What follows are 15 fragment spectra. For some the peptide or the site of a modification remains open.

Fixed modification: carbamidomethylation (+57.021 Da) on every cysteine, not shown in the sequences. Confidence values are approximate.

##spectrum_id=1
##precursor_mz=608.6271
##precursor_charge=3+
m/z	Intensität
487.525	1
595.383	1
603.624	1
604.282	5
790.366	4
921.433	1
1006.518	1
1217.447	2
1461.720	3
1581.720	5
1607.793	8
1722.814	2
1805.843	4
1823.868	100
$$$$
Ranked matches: {"TDFDKNK(lac)IWYEHR": 0.25, "TDFDK(lac)NKIWYEHR": 0.15}
Fragment matches under the best match:
y4	604.28
y5	790.37
b7	921.43
y11	1607.79
y12	1722.81
precursor	1823.87

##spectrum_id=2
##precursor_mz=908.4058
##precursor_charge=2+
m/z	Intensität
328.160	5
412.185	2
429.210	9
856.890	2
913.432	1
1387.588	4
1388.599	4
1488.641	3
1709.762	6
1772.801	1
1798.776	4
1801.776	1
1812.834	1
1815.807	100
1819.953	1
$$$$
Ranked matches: {"NNVTPDMMEEMYK(hib)K": 0.35}
Fragment matches:
b3	328.16
b4-NH3	412.19
b4	429.21
y6	913.43
y10	1387.59
y10 M+1	1388.60
y11	1488.64

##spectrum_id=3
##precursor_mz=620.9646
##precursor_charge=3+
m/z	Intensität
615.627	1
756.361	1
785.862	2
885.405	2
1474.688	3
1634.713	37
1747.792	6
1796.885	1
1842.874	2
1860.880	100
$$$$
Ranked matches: {"LICEM(ox)K(hib)VEEQHTNK": 0.40}
Fragment matches:
y6	756.36
y7	885.41
y11	1474.69
y12	1634.71
y13	1747.79
precursor	1860.88

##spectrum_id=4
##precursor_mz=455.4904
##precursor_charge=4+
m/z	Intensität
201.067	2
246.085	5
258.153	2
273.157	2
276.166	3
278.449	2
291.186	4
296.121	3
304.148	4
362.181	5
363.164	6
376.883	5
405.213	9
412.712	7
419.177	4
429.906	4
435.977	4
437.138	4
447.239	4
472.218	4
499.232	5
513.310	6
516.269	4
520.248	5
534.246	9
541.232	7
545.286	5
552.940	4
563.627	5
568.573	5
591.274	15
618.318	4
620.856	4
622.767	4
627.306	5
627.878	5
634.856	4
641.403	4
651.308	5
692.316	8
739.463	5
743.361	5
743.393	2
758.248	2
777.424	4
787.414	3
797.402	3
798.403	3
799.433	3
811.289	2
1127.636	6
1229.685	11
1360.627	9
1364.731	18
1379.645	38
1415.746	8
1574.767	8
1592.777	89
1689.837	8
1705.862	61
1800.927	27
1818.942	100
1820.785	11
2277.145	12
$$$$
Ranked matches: {"ILK(hib)GQLHHNTGEETR": 0.75}
Fragment matches:
y2-H2O	258.15
y2	276.17
y3	405.21
y8++	472.22
int QLHH	516.27
y4	534.25
y5	591.27
y6	692.32
b6	739.46
b9	1127.64
y12-H2O	1360.63
y13-H2O	1574.77
y13	1592.78
y14	1705.86
precursor	1818.94

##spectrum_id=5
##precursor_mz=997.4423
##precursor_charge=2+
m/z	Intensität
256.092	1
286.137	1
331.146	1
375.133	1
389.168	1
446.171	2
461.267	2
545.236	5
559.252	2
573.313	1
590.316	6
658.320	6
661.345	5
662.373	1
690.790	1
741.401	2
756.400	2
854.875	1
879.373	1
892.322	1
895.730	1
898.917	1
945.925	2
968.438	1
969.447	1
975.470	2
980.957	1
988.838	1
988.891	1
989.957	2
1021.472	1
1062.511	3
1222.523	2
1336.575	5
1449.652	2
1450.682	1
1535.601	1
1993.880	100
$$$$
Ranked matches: {"VDCAVLDCEDGVAENK(lac)K": 0.35}
Fragment matches:
b3	375.13
b4	446.17
y3	461.27
b5	545.24
y4	590.32
b6	658.32
y5	661.35
y11	1336.58
y12	1449.65
precursor	1993.88

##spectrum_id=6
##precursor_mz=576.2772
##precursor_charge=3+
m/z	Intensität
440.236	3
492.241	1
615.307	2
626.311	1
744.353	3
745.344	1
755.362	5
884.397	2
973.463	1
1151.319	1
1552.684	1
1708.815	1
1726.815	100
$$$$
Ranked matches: {"RK(hib)EDEVEEWQHR": 0.35}
Fragment matches:
y3	440.24
y7++	492.24
b4	615.31
y4	626.31
b5	744.35
y5	755.36
y6	884.40
b11	1552.68
precursor	1726.82

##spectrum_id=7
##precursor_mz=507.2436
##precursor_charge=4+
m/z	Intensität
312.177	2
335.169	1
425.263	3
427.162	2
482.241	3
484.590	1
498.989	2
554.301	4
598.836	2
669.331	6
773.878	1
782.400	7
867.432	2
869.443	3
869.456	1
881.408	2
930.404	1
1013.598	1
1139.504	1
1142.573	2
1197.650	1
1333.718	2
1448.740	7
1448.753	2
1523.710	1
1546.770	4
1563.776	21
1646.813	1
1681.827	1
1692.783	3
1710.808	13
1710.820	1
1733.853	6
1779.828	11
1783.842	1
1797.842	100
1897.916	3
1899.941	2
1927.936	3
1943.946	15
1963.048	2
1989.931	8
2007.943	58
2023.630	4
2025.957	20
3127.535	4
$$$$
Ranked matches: {"EVSM(ox)DDHK(hib)LSLDELHR": 0.90}
Protein: Sodium/potassium-transporting ATPase subunit alpha-1 (Atp1a1, Q8VDN2)
Organism: Mus musculus
Fragment matches:
y2	312.18
y5++	335.17
y3	425.26
y4	554.30
y9++	598.84
y5	669.33
y12-NH3++	773.88
y12++	782.40
y7	869.44
b9-H2O	1139.50
y10	1333.72
y11	1448.75
y12	1563.78
y13-CH4SO	1646.81
y13-H2O	1692.78
y13	1710.81
y14-CH4SO	1733.85
y14-H2O	1779.83
y14	1797.84
precursor	2025.96

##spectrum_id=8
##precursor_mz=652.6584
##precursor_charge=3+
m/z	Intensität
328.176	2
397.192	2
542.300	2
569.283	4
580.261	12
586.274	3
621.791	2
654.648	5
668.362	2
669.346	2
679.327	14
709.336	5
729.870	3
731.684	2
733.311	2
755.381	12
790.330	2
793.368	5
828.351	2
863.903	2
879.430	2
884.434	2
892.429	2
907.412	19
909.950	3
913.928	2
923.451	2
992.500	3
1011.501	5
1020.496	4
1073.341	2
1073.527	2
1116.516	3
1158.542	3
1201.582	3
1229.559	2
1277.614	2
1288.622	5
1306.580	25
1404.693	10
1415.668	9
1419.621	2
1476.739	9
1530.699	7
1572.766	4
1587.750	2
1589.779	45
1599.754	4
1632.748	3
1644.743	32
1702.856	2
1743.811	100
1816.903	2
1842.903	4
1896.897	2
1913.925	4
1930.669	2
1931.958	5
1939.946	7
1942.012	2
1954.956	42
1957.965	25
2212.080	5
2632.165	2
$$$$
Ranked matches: {"LVVNDGK(lac)M(ox)GAQSVYHLH": 0.90}
Protein: Adenosine 5'-monophosphoramidase HINT2 (Hint2, Q9D0S9)
Organism: Mus musculus
Termini: one end was not made by the enzyme
Fragment matches:
y4	569.28
y6	755.38
y15-NH3++	863.90
b16-NH3++	892.43
y9	1011.50
b10	1073.53
y10	1158.54
b11	1201.58
b12	1288.62
y12	1415.67
y13	1530.70
y14	1644.74
y15	1743.81

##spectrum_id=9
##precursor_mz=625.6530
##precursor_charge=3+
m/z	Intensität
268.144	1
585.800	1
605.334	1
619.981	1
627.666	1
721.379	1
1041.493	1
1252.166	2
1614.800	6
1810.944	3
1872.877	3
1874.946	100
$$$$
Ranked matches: {"FIHVSHLNASM(ox)K(hib)SSSK": 0.30}
Fragment matches:
precursor-NH3+++	619.98
b6	721.38
y9	1041.49
y14	1614.80
precursor	1874.95

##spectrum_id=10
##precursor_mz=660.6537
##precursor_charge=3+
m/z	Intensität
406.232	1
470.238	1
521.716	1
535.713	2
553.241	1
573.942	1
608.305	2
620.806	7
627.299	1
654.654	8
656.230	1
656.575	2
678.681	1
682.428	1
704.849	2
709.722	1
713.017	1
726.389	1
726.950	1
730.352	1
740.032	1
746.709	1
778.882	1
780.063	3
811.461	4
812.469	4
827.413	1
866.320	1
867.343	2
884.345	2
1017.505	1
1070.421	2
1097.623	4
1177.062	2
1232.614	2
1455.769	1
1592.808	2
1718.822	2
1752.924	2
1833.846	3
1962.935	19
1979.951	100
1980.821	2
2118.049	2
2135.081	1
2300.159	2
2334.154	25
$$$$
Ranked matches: {"EEEHMIDWVEK(lac)HVVK": 0.35}
Fragment matches:
y6++	406.23
b8++	535.71
precursor-H2O+++	654.65
b5	656.23
y5	682.43
y6	811.46
b7-H2O	866.32
b7	884.35
b8	1070.42
y11	1455.77
y12	1592.81
b14	1833.85
precursor	1979.95

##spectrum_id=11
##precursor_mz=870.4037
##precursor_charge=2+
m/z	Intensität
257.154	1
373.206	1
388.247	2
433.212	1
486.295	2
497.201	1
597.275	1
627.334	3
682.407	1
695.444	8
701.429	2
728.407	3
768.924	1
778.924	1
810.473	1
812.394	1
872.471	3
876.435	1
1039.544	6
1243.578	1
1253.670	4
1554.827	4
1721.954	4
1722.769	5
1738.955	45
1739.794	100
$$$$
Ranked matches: {"DYAFVHMEKEADAK(hib)": 0.25, "DYAFVHMEK(hib)EADAK": 0.10}
Fragment matches under the best match:
b4	497.20
y7	876.44
y10	1243.58
precursor	1739.79

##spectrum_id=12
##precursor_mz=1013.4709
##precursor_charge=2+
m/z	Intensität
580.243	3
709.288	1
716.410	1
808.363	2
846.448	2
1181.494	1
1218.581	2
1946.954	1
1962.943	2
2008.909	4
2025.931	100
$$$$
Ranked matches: {"M(ox)SMK(hib)EVDEQMLNVQNK": 0.20, "MSM(ox)K(hib)EVDEQMLNVQNK": 0.15}
Fragment matches under the best match:
b4	580.24
b5	709.29
b6	808.36
y7	846.45
y10	1218.58
precursor	2025.93

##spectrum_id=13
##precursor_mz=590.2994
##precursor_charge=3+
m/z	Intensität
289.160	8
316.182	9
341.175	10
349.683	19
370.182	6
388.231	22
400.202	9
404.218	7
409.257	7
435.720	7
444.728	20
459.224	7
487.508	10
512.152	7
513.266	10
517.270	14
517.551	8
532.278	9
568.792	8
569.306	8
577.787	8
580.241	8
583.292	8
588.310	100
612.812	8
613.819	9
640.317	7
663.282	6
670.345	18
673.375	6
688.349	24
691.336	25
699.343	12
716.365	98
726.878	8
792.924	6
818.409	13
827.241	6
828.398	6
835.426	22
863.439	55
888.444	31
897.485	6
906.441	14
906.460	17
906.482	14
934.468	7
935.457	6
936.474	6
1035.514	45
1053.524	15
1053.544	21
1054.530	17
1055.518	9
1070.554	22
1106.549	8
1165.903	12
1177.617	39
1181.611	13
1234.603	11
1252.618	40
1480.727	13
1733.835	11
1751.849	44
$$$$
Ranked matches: {"EKSEK(hib)FAFQAEVNR": 0.85, "EK(hib)SEKFAFQAEVNR": 0.05}
Protein: Endoplasmin (Hsp90b1, P08113)
Organism: Mus musculus
Fragment matches under the best match:
y2	289.16
y6-H2O++	349.68
y3	388.23
b7-H2O++	444.73
y8-NH3++	459.22
y4	517.27
y9-H2O++	532.28
y5	588.31
b5-H2O	670.35
b5	688.35
b11++	691.34
y6-NH3	699.34
y6	716.37
b6-NH3	818.41
b6	835.43
y7	863.44
b7-H2O	888.44
b7	906.46
y8	934.47
b8-H2O	1035.51
b8	1053.52
b8 M+1	1054.53
b10-H2O	1234.60
b10	1252.62
b12	1480.73

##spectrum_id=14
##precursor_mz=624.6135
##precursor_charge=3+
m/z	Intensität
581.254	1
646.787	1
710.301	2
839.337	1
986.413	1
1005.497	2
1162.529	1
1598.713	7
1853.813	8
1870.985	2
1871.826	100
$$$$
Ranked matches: {"CLFNHK(hib)FEESMSEK": 0.35}
Fragment matches:
y5	581.25
y6	710.30
y7	839.34
y8	986.41
b8	1162.53
y12	1598.71
precursor	1871.83

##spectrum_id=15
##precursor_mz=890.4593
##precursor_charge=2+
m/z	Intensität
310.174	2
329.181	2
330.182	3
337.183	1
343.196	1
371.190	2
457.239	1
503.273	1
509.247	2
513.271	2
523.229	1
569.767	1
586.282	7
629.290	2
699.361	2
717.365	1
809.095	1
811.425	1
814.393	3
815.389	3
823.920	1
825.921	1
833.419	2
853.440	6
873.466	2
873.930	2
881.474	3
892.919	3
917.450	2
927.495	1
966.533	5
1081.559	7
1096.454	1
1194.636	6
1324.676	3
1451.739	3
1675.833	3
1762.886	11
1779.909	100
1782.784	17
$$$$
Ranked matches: {"NK(hib)QELDINNITTYK": 0.90}
Protein: Calbindin (Calb1, P12658)
Organism: Mus musculus
Fragment matches:
y2	310.17
b2	329.18
int QEL	371.19
b3	457.24
b9-NH3++	569.77
b4	586.28
b5	699.36
y12-H2O++	717.37
b6	814.39
y7	853.44
y8	966.53
y9	1081.56
y10	1194.64
y12	1451.74
precursor	1779.91

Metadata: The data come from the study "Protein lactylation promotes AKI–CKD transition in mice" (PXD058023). Sample from Mus musculus. Digestion was done with trypsin. Run on timsTOF Pro. Charge deconvolution was applied to those fragments whose charge was readable.